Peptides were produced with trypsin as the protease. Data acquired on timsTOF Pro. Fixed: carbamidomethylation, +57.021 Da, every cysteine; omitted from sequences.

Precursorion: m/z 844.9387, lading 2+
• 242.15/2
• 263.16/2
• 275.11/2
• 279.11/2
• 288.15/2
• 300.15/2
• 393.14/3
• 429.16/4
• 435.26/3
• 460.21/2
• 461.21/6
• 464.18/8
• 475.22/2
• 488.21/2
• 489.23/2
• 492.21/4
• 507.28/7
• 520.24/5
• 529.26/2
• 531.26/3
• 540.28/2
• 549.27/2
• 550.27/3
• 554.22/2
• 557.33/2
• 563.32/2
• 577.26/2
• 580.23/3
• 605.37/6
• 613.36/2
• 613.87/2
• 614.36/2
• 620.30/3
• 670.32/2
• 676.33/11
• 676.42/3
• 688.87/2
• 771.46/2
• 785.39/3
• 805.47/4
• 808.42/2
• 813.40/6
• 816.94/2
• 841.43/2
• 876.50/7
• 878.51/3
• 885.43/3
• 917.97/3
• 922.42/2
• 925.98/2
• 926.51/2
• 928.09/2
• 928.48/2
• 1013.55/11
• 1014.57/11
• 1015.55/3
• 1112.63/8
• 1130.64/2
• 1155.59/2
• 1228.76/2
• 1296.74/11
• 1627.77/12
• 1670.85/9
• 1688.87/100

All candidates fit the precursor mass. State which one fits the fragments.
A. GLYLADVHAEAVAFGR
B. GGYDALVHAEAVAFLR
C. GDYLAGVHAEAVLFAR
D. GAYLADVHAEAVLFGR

B, sequence GGYDALVHAEAVAFLR. Matched b and y fragment ions: 0 for A, 14 for B, 11 for C and 0 for D.

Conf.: 99%
Labelled peaks:
| m/z | ion |
|---|---|
| 242.15 | int. AVA |
| 393.14 | b4 |
| 464.18 | b5 |
| 507.28 | y9++ |
| 549.27 | a6 |
| 577.26 | b6 |
| 605.37 | y5 |
| 613.36 | y11++ |
| 676.33 | b7 |
| 676.42 | y6 |
| 805.47 | y7 |
| 813.40 | b8 |
| 876.50 | y8 |
| 1013.55 | y9 |
| 1112.63 | y10 |
| 1296.74 | y12 |
| 1688.87 | p |